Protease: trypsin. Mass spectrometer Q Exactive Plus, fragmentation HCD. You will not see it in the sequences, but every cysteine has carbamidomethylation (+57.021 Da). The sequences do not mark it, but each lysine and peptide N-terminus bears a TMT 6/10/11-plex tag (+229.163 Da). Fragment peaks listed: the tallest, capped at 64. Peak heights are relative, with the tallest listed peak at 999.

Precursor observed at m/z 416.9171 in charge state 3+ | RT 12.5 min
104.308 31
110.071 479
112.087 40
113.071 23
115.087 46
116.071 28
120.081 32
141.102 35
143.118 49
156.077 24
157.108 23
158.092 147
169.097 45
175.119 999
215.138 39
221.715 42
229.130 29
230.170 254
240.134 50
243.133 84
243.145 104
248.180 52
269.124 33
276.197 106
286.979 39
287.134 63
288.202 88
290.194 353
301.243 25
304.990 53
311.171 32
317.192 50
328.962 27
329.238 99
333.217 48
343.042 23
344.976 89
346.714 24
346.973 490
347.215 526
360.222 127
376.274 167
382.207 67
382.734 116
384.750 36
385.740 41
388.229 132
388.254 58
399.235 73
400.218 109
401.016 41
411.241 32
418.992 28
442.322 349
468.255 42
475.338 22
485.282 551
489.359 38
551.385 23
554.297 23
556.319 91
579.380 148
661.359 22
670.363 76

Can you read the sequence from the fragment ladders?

Taking the precursor at m/z 416.9171 with its charge of 3+, we get a neutral mass of 1247.729 Da.

Starting from water plus a proton (19.018), the y series reads from the C-terminus:
y1 175.119: +156.101 = R
y3 317.192: +142.073 = a gap consistent with A + A
y4 388.229: +71.037 = A
y5 485.282: +97.053 = P
y6 556.319: +71.037 = A
y7 670.363: +114.044 = N
Whole peptide (MH+) minus the last y ion: 578.37 = an unread stretch

b series, N-terminal end first, starting from the mass of a proton (1.007):
b1 329.238: +328.231 = V with the terminal +229.16
b2 442.322: +113.084 = L/I
b3 579.380: +137.058 = H

Putting the steps together: VLHNAPA[142.073]R. This is not a full sequence. Any L could be I.

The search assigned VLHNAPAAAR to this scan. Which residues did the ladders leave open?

The gap of 142.073 is AA, calculated 142.074.
The peptide's calculated mass is 1247.730 Da.

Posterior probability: 99%
Identified fragments:
| m/z | ion |
|---|---|
| 110.071 | H immonium |
| 112.087 | R-NH3 immonium |
| 141.102 | int AP-CO |
| 157.108 | y_1-H2O |
| 158.092 | y_1-NH3 |
| 169.097 | int AP |
| 175.119 | y_1 |
| 229.130 | y_2-NH3 |
| 230.170 | intact tag |
| 240.134 | int APA |
| 243.145 | y_5^2+ |
| 290.194 | b_3^2+ |
| 301.243 | a_1 |
| 311.171 | int APAA |
| 317.192 | y_3 |
| 329.238 | b_1 |
| 347.215 | b_4^2+ |
| 382.734 | b_5^2+ |
| 388.229 | y_4 |
| 411.241 | precursor-NH3^3+ |
| 442.322 | b_2 |
| 468.255 | y_5-NH3 |
| 485.282 | y_5 |
| 551.385 | a_3 |
| 556.319 | y_6 |
| 579.380 | b_3 |
| 670.363 | y_7 |